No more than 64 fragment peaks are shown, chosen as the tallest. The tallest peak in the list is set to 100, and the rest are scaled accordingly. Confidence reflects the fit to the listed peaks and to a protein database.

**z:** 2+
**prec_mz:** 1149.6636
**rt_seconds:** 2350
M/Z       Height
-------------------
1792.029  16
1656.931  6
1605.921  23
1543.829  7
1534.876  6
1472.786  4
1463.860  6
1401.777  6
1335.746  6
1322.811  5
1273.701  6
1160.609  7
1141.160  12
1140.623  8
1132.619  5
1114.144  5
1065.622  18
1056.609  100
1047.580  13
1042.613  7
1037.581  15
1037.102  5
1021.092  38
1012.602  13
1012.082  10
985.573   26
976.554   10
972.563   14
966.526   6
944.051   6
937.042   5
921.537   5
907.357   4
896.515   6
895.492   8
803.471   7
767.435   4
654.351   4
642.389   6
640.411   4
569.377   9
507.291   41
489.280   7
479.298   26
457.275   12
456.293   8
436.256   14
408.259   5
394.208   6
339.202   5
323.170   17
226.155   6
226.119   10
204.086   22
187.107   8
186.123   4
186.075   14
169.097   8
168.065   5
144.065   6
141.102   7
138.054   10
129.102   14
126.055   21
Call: APGPALPKEDALLQAALGKKAAPA
Match probability: 99%
Modifications: none
Molecular formula: C104H176N28O30
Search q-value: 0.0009
Measured neutral mass: 2297.313 Da
Residues whose order the peaks leave open: P7-D10, A11-L13, G18-K19, P23-A24
Fragment annotation: b22++ 1056.609 | b6+ 507.291 | b21++ 1021.092 | a6+ 479.298 | b20++ 985.573 | y22++ 1065.622 | b4+ 323.170 | y18+ 1792.029 | PGPAL internal 436.256 | p-NH3++ 1141.160 | y5+ 457.275 | b21-H2O++ 1012.082 | b3+ 226.119 | b20-H2O++ 976.554 | b2+ 169.097 | y2+ 187.107 | a2+ 141.102 | b16+ 1543.829 | b6-H2O+ 489.280 | y19-H2O++ 944.051 | b13+ 1273.701 | y7+ 642.389 | b5+ 394.208 | y18++ 896.515 | b17+ 1656.931 | b14+ 1401.777 | PK internal 226.155 | y23++ 1114.144 | y14+ 1322.811 | y21++ 1037.102 | b19++ 921.537 | GPAL internal 339.202 | GK internal 186.123 | b15+ 1472.786

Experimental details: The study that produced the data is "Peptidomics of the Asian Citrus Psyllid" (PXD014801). The sample was taken from Diaphorina citri. The analysis was done without digesting the sample with a protease. Measurements were performed with Orbitrap Fusion Lumos as the instrument.